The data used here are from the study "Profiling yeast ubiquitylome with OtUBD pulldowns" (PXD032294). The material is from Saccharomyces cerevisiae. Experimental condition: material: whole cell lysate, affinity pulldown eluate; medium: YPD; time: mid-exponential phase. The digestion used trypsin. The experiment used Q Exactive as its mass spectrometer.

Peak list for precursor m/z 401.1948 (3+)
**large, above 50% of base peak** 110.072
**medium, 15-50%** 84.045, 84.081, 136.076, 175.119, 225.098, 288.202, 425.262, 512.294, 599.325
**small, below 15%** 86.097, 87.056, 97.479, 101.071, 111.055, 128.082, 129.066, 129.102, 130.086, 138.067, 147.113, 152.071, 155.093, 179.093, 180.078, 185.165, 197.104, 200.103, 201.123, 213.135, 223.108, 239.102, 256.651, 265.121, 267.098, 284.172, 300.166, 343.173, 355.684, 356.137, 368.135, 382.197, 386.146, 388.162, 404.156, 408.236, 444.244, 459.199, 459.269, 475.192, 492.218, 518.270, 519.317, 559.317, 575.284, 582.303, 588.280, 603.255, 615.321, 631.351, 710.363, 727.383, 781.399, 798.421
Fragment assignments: none made
Candidates: none found
Measured neutral mass: 1200.563 Da